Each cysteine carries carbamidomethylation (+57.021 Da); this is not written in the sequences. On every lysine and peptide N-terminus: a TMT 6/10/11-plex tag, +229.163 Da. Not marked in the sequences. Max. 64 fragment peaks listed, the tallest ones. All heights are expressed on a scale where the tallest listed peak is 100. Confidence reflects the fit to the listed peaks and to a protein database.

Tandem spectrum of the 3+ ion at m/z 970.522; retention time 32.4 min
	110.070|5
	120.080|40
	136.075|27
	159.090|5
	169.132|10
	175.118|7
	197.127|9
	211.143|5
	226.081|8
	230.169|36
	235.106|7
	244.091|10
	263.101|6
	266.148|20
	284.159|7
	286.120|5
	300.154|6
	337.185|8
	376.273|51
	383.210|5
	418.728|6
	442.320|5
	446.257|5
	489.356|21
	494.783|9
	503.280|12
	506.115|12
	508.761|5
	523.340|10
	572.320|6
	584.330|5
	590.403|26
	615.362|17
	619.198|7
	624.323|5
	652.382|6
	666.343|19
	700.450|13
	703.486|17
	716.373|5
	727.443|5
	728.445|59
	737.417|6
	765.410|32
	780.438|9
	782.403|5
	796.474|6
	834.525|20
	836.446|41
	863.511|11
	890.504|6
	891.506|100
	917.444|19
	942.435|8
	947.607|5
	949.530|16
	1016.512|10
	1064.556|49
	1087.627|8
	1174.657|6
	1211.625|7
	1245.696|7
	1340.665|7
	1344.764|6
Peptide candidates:
  ALSGGLYPVSAVLCDDDIMLTIK (confidence 99%)
Chemical formula: C124[13C]8H219N27[15N]2O39S2; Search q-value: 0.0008; Residues whose order the peaks leave open: A1-G5, P8-V9, L13-D17
Peaks accounted for:
mz,ion
891.506,b7
728.445,b6
376.273,y1
230.169,tag ion
136.075,imm Y
590.403,y3
489.356,y2
834.525,y5
266.148,int(PVS-H2O)
615.362,b5
703.486,y4
700.450,a6
506.115,int(CDDD)
863.511,a7
1087.627,b9
284.159,int(PVS)
1245.696,b11
1344.764,b12
1174.657,b10
947.607,y6

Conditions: Digestion was done with trypsin. MS2 fragmentation method: HCD.